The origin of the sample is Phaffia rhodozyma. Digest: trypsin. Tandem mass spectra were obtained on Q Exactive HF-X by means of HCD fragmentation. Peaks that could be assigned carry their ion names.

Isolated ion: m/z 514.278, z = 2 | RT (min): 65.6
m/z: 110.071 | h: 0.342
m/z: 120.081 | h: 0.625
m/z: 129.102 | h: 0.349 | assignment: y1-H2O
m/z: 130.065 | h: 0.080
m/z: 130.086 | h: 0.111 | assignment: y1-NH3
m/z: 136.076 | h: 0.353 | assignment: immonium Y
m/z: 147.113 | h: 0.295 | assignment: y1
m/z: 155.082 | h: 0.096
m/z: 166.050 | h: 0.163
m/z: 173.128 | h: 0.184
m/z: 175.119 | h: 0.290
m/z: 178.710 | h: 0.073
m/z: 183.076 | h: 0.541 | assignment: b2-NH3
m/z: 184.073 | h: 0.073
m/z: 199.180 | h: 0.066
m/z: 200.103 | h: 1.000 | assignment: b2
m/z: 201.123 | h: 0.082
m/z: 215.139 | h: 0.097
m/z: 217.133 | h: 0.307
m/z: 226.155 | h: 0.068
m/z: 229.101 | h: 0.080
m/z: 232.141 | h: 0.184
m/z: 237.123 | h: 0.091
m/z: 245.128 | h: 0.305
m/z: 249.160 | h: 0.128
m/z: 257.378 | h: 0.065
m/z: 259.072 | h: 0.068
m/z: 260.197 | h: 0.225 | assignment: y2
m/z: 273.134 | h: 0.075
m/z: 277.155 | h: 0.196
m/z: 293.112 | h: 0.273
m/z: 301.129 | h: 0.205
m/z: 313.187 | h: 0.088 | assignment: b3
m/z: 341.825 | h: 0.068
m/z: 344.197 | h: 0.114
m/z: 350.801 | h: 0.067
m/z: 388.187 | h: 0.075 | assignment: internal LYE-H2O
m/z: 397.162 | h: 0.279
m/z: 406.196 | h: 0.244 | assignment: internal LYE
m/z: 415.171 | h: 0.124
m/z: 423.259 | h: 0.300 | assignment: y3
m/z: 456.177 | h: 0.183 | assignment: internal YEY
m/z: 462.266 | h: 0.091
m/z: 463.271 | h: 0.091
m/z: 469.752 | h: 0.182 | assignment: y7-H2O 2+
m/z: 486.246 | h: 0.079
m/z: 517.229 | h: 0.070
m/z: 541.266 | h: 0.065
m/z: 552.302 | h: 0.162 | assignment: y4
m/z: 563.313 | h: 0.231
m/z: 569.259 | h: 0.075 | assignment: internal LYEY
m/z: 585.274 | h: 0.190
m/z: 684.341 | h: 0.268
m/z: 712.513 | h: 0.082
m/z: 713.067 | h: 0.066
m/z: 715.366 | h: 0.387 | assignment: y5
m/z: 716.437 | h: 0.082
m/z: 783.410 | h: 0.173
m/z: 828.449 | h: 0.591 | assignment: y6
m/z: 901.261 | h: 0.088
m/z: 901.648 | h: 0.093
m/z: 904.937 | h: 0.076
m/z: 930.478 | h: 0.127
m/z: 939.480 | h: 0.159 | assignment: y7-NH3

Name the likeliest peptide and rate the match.
#1 AQLYEYLK - 0.99

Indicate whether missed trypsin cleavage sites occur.
Count: 0.

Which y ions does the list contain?
y1, y2, y3, y4, y5 and y6.

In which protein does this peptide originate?
Nucleolar protein 58 (A0A0F7SHJ1), residues 276 to 283.

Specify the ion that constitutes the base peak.
m/z 200.103 is due to b2, that is, the first 2 residues (AQ), charge 1+.